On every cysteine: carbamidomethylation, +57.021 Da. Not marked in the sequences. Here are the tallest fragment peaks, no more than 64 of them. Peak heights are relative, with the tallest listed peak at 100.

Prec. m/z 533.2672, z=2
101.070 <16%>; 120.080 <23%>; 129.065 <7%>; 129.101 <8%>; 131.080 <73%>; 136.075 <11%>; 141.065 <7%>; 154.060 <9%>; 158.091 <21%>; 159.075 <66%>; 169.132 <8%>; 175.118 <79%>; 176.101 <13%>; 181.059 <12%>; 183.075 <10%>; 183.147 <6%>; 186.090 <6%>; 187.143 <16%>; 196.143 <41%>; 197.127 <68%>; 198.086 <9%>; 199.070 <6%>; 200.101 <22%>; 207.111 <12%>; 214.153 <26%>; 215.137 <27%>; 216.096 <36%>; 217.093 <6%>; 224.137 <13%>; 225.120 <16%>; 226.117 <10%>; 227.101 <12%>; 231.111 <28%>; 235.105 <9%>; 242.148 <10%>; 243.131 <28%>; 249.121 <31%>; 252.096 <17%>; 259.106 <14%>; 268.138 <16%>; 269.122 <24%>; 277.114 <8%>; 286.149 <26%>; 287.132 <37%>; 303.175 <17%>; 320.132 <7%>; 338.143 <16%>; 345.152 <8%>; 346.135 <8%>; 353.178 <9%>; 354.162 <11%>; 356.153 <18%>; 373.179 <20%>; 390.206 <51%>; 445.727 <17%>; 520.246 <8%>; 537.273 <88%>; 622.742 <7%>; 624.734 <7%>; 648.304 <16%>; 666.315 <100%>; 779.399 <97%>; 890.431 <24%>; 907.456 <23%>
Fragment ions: 175.12 y1 +R, 303.18 y2 +Q, 390.21 y3 +S, 537.27 y4 +F, 666.32 y5 +E, 779.40 y6 +L, 907.46 y7 +Q, 159.08 b2 +SA, 287.13 b3 +Q, 158.09 y1-NH3, 286.15 y2-NH3, 373.18 y3-NH3, 520.25 y4-NH3, 648.30 y5-H2O, 890.43 y7-NH3, 141.07 b2-H2O, 269.12 b3-H2O, 131.08 a2, 198.09 internal-SQ-H2O, 200.10 internal-AQ, 207.11 internal-FS-CO, 214.15 internal-QL-CO, 215.14 internal-LE-CO, 216.10 internal-SQ, 225.12 internal-LE-H2O, 235.11 internal-FS, 242.15 internal-QL, 243.13 internal-LE, 249.12 internal-EF-CO, 259.11 internal-EF-H2O, 277.11 internal-EF, 101.07 immonium Q, 120.08 immonium F
Leading candidate: SAQLEFSQR
Posterior probability: 0.99
Molecular formula: C45H72N14O16
Precursor mass error: -4.9 ppm
Matched intensity: 71%
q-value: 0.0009
Protein's organism: Mytilus galloprovincialis
Residues the ladder does not order: S1-A2

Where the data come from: The sample comes from Mytilus galloprovincialis. Experimental condition: material: digestive gland. The proteins were cleaved with trypsin. Data were collected on LTQ Orbitrap Velos.